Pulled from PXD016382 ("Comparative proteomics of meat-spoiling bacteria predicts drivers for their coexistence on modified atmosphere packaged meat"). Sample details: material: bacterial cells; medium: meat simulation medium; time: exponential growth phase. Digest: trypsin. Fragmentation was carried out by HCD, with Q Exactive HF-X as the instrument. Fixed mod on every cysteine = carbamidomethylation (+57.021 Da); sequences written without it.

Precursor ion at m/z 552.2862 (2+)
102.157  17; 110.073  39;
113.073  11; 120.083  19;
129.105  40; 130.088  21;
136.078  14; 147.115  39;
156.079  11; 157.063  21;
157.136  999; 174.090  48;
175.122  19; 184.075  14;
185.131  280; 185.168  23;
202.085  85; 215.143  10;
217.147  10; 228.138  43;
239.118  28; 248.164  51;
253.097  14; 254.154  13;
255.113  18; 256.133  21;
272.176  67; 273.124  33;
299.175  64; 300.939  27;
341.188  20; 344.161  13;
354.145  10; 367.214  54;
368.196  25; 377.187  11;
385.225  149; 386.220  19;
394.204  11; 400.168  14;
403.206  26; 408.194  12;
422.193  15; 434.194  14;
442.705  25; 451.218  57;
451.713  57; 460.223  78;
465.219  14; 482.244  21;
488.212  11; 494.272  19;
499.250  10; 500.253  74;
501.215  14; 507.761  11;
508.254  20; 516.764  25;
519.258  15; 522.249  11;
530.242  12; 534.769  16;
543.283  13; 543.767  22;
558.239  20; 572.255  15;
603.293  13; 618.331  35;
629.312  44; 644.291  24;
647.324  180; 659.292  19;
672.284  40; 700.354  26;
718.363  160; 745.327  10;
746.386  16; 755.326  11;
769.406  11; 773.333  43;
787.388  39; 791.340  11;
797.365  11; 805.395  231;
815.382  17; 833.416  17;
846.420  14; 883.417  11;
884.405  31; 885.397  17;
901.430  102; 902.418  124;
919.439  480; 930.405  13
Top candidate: AINSAFDHTK
Estimated confidence: firm, 99%
Formula: C48H74N14O16
Monoisotopic mass: 1102.5407 Da
Matched intensity: 80%
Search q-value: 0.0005
Protein match: 2,3-bisphosphoglycerate-independent phosphoglycerate mutase (gpmI, A0A2R7ZYQ7)
Organism: Carnobacterium divergens
Matched peaks: 110.073 -> Imm-H; 120.083 -> Imm-F; 129.105 -> y1-18; 130.088 -> y1-17; 147.115 -> y1; 157.136 -> a2; 174.090 -> int(NS-28); 184.075 -> int(NS-18); 185.131 -> b2; 202.085 -> int(NS); 228.138 -> int(IN); 239.118 -> int(HT); 248.164 -> y2; 253.097 -> int(DH); 255.113 -> int(NSA-18); 273.124 -> int(NSA); 299.175 -> b3; 354.145 -> int(DHT); 367.214 -> y3-18; 368.196 -> b4-18; 385.225 -> y3; 400.168 -> int(FDH); 451.218 -> y8-18(2+); 451.713 -> y8-17(2+); 460.223 -> y8(2+); 482.244 -> y4-18; 500.253 -> y4; 501.215 -> int(FDHT); 507.761 -> y9-18(2+); 508.254 -> y9-17(2+); 516.764 -> y9(2+); 543.283 -> prec-18(2+); 543.767 -> prec-17(2+); 629.312 -> y5-18; 647.324 -> y5; 700.354 -> y6-18; 718.363 -> y6; 787.388 -> y7-18; 805.395 -> y7; 901.430 -> y8-18; 902.418 -> y8-17; 919.439 -> y8